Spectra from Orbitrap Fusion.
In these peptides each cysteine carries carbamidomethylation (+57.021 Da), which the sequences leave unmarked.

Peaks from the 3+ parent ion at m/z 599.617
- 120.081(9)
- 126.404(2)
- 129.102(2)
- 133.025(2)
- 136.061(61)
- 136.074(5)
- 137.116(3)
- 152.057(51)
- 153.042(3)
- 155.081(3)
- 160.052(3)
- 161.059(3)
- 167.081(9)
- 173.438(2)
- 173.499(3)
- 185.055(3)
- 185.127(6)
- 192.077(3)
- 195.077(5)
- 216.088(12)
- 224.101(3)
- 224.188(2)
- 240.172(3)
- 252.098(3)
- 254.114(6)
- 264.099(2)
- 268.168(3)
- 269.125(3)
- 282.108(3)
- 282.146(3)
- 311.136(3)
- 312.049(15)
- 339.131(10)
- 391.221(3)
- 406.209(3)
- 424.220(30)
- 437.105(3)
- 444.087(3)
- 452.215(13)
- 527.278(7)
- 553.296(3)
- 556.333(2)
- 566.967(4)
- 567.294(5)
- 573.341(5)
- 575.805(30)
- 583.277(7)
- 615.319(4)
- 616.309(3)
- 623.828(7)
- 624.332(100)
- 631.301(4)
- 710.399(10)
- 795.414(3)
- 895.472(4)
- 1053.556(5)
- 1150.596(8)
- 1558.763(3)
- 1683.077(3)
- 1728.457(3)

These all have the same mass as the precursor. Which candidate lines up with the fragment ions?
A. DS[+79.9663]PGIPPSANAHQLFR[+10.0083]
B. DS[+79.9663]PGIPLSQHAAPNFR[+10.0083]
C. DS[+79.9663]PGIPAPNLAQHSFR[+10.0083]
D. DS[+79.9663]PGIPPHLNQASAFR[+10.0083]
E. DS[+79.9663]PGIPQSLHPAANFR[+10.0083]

DS[+79.9663]PGIPPSANAHQLFR[+10.0083], option A.

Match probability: 99%
Ion assignments:
  120.081 immonium F
  155.081 internal PG
  185.055 b2-H3PO4
  185.127 y1
  268.168 internal PGI
  282.108 b3-H3PO4
  282.146 internal PPS
  339.131 b4-H3PO4
  391.221 y6(2+)
  437.105 b4
  452.215 b5-H3PO4
  527.278 y9(2+)
  567.294 y10-NH3(2+)
  573.341 y4
  575.805 y10(2+)
  615.319 y11-H2O(2+)
  624.332 y11(2+)
  710.399 y5
  895.472 y7
  1053.556 y9
  1150.596 y10